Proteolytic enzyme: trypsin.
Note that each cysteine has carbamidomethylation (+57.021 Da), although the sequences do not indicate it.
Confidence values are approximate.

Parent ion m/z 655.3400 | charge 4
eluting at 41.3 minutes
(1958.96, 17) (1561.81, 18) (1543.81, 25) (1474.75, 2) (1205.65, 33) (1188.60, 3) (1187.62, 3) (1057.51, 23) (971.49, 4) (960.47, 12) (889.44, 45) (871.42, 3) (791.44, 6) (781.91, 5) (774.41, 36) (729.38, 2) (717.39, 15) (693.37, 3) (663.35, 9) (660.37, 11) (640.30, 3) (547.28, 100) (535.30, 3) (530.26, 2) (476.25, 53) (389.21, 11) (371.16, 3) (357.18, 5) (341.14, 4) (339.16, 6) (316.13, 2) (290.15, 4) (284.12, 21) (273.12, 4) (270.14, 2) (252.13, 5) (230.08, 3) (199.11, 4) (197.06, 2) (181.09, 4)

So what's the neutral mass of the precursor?
2617.331 Da, which is the difference m/z − 1.00728 multiplied by 4.

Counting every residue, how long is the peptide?
It contains 26 residues.

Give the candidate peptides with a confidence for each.
IGINHQKPMSVPTASPADGGLASVDR
Confidence: 99%
Other possibilities: none in contention

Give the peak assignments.
290.15 = y2 | 389.21 = y3 | 476.25 = y4 | 547.28 = y5 | 660.37 = y6 | 717.39 = y7 | 774.41 = y8 | 889.44 = y9 | 960.47 = y10 | 1057.51 = y11 | 535.30 = b5 | 663.35 = b6 | 791.44 = b7 | 1205.65 = b11 | 1561.81 = b15 | 1958.96 = b20 | 273.12 = y2-NH3 | 530.26 = y5-NH3 | 871.42 = y9-H2O | 1187.62 = b11-H2O | 1188.60 = b11-NH3 | 693.37 = b13-H2O++ | 729.38 = b14-NH3++ | 1543.81 = b15-H2O | 971.49 = b20-NH3++ | 199.11 = int PT | 230.08 = int DGG | 252.13 = int PTA-H2O | 270.14 = int PTA | 284.12 = int PAD | 316.13 = int PMS | 341.14 = int PADG | 357.18 = int PTAS | 371.16 = int SPAD